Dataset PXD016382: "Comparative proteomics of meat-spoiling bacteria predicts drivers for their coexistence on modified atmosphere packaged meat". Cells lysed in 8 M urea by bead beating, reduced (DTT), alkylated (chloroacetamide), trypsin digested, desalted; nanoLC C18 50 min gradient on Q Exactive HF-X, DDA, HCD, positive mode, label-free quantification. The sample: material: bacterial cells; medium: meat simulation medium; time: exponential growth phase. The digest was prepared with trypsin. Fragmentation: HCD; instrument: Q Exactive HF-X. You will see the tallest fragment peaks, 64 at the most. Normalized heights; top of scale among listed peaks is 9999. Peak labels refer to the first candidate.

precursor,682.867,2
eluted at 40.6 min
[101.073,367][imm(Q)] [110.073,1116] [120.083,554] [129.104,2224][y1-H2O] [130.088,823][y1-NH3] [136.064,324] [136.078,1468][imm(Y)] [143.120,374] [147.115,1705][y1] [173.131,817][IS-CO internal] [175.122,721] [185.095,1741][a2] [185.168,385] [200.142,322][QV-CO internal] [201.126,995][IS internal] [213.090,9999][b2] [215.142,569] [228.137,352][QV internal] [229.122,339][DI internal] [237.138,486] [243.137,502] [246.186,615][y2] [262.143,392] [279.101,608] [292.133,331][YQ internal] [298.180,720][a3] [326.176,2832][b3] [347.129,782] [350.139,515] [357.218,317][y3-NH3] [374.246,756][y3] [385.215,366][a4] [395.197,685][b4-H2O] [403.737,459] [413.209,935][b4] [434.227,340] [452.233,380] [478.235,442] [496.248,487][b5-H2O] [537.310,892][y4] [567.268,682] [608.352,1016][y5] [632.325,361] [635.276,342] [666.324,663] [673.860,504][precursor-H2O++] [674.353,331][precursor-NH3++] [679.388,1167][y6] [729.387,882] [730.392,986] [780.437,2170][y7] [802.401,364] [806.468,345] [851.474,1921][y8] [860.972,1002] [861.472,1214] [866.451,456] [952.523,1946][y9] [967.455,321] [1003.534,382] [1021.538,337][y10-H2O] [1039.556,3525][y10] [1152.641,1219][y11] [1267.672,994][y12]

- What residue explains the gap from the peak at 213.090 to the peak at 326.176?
  Peak-to-peak difference 113.086; matches leucine or isoleucine (L/I), residue mass 113.084.

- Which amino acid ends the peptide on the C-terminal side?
  K, lysine.

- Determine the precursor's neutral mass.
  1363.719 Da, i.e. (m/z − 1.00728) × 2.

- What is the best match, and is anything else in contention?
  PDISTATAAYQVK
Certainty: firm

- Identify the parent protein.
  Potassium-transporting ATPase KdpC subunit (kdpC, A0A1D2KLK2, Brochothrix thermosphacta), residues 129 to 141.

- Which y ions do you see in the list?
  y1, y2, y3, y4, y5, y6, y7, y8, y9, y10, y11 and y12.

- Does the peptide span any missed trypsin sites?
  There are none.

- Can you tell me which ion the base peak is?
  Peak at m/z 213.090, assigned b2: the first 2 residues (PD), charge 1+.